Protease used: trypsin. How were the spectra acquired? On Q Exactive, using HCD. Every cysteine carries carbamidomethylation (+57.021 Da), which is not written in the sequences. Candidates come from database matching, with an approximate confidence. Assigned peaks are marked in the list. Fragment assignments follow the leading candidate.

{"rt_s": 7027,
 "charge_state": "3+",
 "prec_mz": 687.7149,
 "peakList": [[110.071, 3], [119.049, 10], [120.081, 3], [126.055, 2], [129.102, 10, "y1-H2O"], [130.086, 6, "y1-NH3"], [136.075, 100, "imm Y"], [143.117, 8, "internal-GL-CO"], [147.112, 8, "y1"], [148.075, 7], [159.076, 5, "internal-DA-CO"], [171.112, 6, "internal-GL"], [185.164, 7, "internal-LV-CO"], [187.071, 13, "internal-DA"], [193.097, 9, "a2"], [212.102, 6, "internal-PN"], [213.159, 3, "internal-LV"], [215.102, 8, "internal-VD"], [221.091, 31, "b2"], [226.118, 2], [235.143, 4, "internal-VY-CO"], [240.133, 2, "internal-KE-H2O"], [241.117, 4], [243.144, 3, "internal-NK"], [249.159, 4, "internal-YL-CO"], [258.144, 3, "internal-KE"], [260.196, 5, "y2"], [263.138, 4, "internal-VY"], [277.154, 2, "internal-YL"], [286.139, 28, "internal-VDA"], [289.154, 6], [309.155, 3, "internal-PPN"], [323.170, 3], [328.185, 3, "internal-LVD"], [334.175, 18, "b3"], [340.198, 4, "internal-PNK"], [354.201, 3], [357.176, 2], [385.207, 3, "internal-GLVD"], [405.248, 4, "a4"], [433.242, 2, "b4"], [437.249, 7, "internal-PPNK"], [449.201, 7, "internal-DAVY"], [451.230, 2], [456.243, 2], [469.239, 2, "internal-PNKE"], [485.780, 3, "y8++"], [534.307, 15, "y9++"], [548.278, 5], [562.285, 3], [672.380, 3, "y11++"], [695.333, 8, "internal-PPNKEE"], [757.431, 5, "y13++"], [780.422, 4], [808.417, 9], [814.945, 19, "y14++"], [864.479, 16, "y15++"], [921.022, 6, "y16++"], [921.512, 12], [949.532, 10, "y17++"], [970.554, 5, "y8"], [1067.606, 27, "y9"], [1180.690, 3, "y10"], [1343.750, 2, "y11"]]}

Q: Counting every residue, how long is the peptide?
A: 18 amino acid residues.

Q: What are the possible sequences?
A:
* YGLVDAVYLPPNKEEILK (confidence 99%)